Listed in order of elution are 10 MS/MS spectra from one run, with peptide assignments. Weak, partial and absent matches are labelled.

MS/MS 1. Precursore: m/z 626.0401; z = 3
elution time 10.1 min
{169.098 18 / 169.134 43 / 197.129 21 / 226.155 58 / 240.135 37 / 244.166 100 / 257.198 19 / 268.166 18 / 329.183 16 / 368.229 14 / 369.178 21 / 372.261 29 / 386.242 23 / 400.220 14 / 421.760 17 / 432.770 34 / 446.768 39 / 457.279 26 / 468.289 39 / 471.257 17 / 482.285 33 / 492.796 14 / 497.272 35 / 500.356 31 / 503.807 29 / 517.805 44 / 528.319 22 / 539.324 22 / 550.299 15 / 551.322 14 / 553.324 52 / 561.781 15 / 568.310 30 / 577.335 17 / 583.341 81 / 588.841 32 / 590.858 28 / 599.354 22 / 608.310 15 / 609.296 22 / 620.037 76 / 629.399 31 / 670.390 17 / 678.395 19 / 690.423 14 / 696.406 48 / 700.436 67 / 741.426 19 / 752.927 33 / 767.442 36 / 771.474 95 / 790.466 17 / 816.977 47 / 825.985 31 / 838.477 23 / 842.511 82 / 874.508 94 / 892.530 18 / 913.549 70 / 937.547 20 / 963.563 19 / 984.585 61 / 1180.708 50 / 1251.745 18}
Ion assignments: none
Top hit: no reliable match
Observed mass: 1875.098 Da

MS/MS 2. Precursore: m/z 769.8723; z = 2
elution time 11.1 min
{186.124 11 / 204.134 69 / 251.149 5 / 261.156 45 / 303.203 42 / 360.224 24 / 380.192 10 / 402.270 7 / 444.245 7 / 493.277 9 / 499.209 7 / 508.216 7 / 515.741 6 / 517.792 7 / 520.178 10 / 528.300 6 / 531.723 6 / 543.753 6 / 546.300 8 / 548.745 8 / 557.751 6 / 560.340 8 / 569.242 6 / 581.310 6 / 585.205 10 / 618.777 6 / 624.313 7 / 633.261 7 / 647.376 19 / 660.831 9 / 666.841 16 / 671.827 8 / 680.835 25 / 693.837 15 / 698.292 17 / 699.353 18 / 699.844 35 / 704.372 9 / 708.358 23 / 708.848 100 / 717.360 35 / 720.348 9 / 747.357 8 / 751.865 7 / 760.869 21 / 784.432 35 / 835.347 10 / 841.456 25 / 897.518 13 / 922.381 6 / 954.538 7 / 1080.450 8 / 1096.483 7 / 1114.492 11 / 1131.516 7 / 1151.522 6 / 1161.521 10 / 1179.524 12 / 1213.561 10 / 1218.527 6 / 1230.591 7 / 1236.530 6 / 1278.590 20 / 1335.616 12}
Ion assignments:
y(1): 204.134
y(2): 261.156
y(3): 360.224
y(5): 560.340
y(8): 841.456
y(9): 954.538
y(10)^2+: 546.300
y(13)^2+: 660.831
b(6): 585.205
b(7): 698.292
b(8): 835.347
b(9): 922.381
b(11): 1080.450
b(12): 1179.524
b(13): 1278.590
b(14): 1335.616
y(1)-18: 186.124
b(11)-18^2+: 531.723
b(12)-18: 1161.521
a(12): 1151.522
p-18^2+: 760.869
Top hit: MSGGDHIHSGTVVGK[Carbamidomethyl], 40%; MSGGDHIH[Carbamidomethyl]SGTVVGK, 30%; other, 30%
The doubt is over which residue is modified.
Observed mass: 1537.730 Da

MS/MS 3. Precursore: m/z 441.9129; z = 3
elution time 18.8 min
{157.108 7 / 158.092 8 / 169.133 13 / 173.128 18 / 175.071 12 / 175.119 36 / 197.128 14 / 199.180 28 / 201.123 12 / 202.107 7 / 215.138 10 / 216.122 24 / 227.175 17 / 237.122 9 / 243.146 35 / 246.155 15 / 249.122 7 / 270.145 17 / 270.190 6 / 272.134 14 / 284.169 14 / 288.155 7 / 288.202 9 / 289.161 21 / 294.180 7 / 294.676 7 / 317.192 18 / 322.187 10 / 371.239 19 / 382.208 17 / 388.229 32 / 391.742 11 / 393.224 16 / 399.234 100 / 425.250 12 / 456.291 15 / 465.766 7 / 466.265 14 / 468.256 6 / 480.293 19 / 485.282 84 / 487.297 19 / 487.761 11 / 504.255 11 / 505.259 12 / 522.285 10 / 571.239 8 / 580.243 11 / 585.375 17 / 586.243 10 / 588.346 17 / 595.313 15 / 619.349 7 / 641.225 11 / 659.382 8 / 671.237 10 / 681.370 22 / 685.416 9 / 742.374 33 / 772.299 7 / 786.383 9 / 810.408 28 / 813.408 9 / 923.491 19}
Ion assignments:
y(2): 284.169
y(4): 480.293
y(6): 681.370
y(7): 810.408
y(8): 923.491
b(2): 175.071
b(3): 288.155
y(5)-17^2+: 289.161
b(3)-18: 270.145
Top hit: SSLLLQ[Deamidated]SNPVHK, 80%; SSLLLQSN[Deamidated]PVHK, 10%
The doubt is over which residue is modified.
Observed mass: 1322.717 Da

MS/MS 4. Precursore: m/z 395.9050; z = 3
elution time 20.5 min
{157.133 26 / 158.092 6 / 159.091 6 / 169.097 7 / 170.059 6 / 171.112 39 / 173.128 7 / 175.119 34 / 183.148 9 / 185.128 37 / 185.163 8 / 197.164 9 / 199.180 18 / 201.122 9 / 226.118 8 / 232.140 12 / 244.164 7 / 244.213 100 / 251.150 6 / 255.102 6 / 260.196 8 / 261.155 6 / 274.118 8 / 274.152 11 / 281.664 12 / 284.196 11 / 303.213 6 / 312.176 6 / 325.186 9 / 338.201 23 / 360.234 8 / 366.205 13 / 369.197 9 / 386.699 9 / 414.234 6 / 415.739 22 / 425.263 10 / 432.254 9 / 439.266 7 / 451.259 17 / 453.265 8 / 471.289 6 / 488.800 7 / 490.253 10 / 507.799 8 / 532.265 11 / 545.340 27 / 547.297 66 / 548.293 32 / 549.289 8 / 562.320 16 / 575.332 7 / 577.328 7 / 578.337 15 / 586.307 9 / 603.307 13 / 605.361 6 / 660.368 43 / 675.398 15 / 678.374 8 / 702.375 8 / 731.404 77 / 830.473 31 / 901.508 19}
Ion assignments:
y(2): 303.213
y(3): 432.254
y(4): 545.340
y(5): 660.368
y(6): 731.404
y(6)^2+: 366.205
y(7): 830.473
y(7)^2+: 415.739
y(8): 901.508
y(8)^2+: 451.259
y(9)^2+: 507.799
b(2): 171.112
b(3): 284.196
Top hit: AVLAVADLERK picked at isotope +1, 99%
PTMs: none | Formula: C52H93N15O16 | Observed mass: 1184.693 Da (M+1 peak) | Order taken from the database: A1-V2, R10-K11

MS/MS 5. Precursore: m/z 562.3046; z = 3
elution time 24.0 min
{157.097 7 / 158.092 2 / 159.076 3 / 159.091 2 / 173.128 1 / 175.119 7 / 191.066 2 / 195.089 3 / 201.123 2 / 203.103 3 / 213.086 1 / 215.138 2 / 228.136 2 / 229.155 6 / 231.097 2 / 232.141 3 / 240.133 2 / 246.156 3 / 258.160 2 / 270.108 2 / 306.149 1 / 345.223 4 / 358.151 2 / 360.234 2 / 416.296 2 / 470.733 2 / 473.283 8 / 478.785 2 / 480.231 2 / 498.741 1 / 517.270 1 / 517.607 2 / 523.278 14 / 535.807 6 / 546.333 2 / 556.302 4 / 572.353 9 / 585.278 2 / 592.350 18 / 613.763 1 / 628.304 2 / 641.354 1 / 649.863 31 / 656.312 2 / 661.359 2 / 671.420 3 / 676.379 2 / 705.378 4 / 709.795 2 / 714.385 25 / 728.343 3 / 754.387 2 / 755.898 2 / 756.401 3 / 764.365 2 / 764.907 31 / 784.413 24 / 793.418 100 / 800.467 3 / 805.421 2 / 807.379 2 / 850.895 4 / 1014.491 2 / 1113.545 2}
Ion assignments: none
Top hit: unassigned
Observed mass: 1683.892 Da

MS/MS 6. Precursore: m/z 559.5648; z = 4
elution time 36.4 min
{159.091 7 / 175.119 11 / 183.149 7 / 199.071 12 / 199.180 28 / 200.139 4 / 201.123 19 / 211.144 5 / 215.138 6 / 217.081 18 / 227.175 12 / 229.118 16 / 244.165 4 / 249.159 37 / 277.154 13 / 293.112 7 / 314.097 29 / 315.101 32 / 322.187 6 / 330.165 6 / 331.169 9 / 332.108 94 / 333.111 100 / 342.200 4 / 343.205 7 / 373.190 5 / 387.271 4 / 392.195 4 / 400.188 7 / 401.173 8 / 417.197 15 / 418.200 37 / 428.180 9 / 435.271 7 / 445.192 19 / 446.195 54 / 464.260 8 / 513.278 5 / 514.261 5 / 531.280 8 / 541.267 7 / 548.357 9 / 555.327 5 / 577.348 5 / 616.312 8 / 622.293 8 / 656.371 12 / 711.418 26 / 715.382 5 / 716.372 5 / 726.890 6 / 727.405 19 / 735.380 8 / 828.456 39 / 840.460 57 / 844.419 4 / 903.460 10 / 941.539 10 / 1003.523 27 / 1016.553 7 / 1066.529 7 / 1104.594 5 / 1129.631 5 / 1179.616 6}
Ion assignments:
y(5): 555.327
y(6): 656.371
y(7): 727.405
y(8): 828.456
y(9): 941.539
y(10): 1104.594
b(2): 227.175
b(7): 735.380
b(11): 1129.631
b(9)-18^2+: 464.260
a(2): 199.180
Top hit: ILENAGHLPLAYITATTHGLK picked at isotope +2, 90%
PTMs: none | Formula: C102H165N27O29 | Observed mass: 2234.230 Da (M+2 peak) | Order taken from the database: E3-H7, L8-A11, T17-K21

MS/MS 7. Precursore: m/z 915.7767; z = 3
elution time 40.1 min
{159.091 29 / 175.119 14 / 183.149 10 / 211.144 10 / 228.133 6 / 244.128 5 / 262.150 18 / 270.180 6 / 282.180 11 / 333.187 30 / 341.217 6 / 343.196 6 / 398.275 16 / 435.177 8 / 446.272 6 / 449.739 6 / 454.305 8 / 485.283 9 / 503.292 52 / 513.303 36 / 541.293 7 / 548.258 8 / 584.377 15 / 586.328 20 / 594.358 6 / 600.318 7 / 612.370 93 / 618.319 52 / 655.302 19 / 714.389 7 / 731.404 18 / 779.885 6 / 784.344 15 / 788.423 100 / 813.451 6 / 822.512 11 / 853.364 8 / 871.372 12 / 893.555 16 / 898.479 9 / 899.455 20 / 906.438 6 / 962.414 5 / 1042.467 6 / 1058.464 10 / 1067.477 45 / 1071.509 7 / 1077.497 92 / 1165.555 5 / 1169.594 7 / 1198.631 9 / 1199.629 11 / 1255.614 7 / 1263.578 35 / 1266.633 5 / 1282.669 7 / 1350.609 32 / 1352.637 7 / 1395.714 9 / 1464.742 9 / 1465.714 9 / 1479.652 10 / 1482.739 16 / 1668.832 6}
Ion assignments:
y(1): 175.119
y(2): 262.150
y(3): 333.187
y(4): 446.272
y(5): 503.292
y(6): 618.319
y(7): 731.404
y(8): 788.423
y(10): 1077.497
y(11): 1263.578
y(12): 1350.609
y(13): 1479.652
y(18)^2+: 962.414
y(20)^2+: 1067.477
b(3): 343.196
b(5): 513.303
b(6): 612.370
b(8): 822.512
b(14): 1395.714
b(15): 1482.739
b(16): 1668.832
y(5)-18: 485.283
y(9)-18: 899.455
y(20)-18^2+: 1058.464
b(6)-18: 594.358
b(15)-18: 1464.742
b(15)-17: 1465.714
a(6): 584.377
int(PL-28): 183.149
int(PL): 211.144
int(DK): 244.128
int(GLV): 270.180
int(PLA): 282.180
int(KGLV): 398.275
imm. W: 159.091
Top hit: VDKGLVPLAGSNDESWC[Carbamidomethyl]Q[Deamidated]GLDGLASR, 99%
PTMs: carbamidomethylation on C17 and deamidation on Q18 | Formula: C116H185N33O42S | Observed mass: 2744.308 Da | Order taken from the database: V1-K3, G4-L5, P7-L8, A9-D13, C17-Q18

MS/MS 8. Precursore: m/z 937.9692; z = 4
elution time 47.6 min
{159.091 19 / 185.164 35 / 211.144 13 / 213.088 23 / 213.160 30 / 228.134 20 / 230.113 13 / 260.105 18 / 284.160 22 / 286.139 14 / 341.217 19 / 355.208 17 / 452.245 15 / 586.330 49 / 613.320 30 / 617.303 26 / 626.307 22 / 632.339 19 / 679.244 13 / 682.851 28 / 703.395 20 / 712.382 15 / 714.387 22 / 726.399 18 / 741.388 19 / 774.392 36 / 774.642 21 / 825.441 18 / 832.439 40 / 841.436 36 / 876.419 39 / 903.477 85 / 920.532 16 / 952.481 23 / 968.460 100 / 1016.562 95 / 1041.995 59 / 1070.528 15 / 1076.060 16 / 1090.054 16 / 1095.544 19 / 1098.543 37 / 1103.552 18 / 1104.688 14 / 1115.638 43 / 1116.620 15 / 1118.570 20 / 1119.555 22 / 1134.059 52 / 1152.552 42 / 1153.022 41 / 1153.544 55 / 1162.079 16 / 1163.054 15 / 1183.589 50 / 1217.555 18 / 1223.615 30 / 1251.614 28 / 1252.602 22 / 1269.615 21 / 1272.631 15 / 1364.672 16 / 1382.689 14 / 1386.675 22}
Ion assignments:
y(3): 355.208
y(9): 1095.544
y(11): 1223.615
y(12): 1386.675
y(15)^2+: 876.419
y(17)^2+: 968.460
y(18)^2+: 1041.995
y(19)^2+: 1098.543
y(20)^2+: 1134.059
y(21)^2+: 1183.589
b(2): 213.160
b(6): 613.320
b(7): 726.399
b(8): 841.436
b(12): 1269.615
b(13): 1382.689
b(12)-18: 1251.614
b(13)-18: 1364.672
a(2): 185.164
imm. W: 159.091
Top hit: VLEDGVLDPETTIVAIFPSPMHYAGPTEVQWHAK picked at isotope +1, 90%
PTMs: none | Formula: C172H259N41O51S | Observed mass: 3747.848 Da (M+1 peak) | Order taken from the database: V1-L2, E3-V6, P9-T12, P18-S19, P20-H22, A24-G25, P26-W31, H32-K34

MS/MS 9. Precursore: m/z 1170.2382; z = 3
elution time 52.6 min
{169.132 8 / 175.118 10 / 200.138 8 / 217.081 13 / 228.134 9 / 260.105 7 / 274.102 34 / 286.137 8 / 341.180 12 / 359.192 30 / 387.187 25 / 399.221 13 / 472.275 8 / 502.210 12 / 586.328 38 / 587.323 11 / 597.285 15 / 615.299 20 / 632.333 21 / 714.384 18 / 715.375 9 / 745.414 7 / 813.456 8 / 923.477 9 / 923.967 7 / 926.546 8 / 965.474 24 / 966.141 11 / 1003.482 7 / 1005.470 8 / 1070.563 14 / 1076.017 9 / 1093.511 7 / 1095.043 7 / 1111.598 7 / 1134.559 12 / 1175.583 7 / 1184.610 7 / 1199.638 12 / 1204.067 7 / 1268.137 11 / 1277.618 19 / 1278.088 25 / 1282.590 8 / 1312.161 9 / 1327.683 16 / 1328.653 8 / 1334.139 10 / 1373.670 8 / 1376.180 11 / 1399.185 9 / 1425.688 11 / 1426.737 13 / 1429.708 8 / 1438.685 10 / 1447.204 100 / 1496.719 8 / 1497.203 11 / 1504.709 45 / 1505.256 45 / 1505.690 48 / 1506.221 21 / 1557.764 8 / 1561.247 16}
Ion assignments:
y(11): 1134.559
y(20)^2+: 1076.017
y(22)^2+: 1204.067
y(23)^2+: 1277.618
y(24)^2+: 1334.139
y(26)^2+: 1447.204
y(28)^2+: 1561.247
b(2): 217.081
b(3): 274.102
b(4): 387.187
b(6): 615.299
b(13): 1504.709
y(26)-17^2+: 1438.685
b(6)-18: 597.285
b(14)-18: 1557.764
b(24)-18^2+: 1373.670
a(4): 359.192
int(DGL): 286.137
int(DGLL): 399.221
Top hit: TDGLLDPELFQQFAIVDREADFENALQNGGGK picked at isotope +1, 90%
PTMs: none | Formula: C154H235N41O53 | Observed mass: 3507.693 Da (M+1 peak) | Order taken from the database: T1-D2, L5-D6, P7-E8, A14-D21, F22-K32

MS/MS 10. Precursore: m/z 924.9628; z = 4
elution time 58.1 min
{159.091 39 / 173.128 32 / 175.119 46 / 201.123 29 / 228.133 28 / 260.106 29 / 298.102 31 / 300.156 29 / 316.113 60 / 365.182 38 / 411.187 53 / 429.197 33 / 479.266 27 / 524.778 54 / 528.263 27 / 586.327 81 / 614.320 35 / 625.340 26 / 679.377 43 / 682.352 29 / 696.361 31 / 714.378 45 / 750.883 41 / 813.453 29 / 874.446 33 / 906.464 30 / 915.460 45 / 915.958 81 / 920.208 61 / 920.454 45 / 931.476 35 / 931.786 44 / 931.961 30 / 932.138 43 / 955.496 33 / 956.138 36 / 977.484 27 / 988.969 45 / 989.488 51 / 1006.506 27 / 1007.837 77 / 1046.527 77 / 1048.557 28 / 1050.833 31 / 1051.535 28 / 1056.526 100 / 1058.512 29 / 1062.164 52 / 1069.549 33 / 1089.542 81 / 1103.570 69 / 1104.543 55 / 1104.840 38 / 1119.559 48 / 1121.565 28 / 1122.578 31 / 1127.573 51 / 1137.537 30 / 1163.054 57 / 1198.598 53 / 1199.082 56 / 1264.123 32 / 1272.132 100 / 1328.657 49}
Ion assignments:
y(1): 175.119
y(9): 1048.557
y(9)^2+: 524.778
y(12)^2+: 682.352
y(13)^2+: 750.883
y(16)^2+: 931.476
y(19)^2+: 1119.559
y(20)^2+: 1163.054
y(21)^2+: 1198.598
y(22)^2+: 1272.132
y(23)^2+: 1328.657
y(24)^3+: 931.786
y(28)^3+: 1056.526
y(29)^3+: 1089.542
b(3): 316.113
b(4): 429.197
b(5): 528.263
b(3)-18: 298.102
b(4)-18: 411.187
p-17^4+: 920.208
int(GVA): 228.133
int(GEL): 300.156
p-17^4+ isotope: 920.454
Top hit: EGELVFGVAHIFASFNDTFIHVTDLSGRETMVR picked at isotope +2, 90%
PTMs: none | Formula: C166H252N44O50S | Observed mass: 3695.822 Da (M+2 peak) | Order taken from the database: E1-E3, F6-A9, F15-D17, T18-I20, V22-D24, L25-V32

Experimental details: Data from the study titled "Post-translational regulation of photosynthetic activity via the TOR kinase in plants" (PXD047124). Sample origin: Nicotiana benthamiana. Agroinfiltrated leaves; biotin-labelled proteins enriched on streptavidin beads, or GFP-fusions immunoprecipitated with anti-GFP nanobody beads; on-bead or S-trap trypsin digestion; C18 nanoLC, Q Exactive Plus positive mode, top-10 DDA. Experimental condition: material: leaf; treatment: vehicle (DMSO). Peptides were produced with trypsin as the protease. How were the ions fragmented? By HCD.